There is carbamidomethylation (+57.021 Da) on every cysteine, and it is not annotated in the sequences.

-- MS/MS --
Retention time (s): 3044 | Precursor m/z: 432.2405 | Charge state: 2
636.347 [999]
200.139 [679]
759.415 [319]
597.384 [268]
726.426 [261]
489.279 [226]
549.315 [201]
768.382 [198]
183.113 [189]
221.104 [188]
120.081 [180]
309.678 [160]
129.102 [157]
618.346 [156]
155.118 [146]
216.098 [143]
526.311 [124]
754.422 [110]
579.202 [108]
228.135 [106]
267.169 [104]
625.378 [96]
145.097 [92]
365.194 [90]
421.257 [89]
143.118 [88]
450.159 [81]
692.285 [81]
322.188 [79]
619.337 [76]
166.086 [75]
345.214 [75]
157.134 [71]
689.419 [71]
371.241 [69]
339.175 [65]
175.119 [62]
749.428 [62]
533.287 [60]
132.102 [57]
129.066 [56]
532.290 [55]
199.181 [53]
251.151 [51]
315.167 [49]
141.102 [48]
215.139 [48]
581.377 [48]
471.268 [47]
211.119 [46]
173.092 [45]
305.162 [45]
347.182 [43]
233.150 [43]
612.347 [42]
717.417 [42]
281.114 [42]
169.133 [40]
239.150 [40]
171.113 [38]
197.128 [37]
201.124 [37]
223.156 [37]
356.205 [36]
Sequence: NLSQVRF
Confidence: very strong
Close rivals: none in contention
Elemental formula: C38H62N12O11
Monoisotopic mass: 862.4661 Da
Mass error: +0.4 ppm
Share of listed intensity explained: 35%
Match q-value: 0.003
Species: Homo sapiens
Precursor neutral mass: 862.466 Da
Order not shown by the fragments: none
Fragment matches: y(5) (636.35) | a(2) (200.14) | y(4) (549.32) | F immonium (120.08) | b(2) (228.14) | y(3) (421.26) | y(2) (322.19) | y(1) (166.09) | y(6) (749.43) | y(4)-NH3 (532.29) | b(3) (315.17) | SQVR internal (471.27) | y(2)-NH3 (305.16)

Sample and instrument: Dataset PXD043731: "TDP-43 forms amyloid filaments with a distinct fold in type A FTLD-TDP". The specimen is from Homo sapiens. The digestion used chymotrypsin. Fragmentation: HCD; instrument: Orbitrap Eclipse.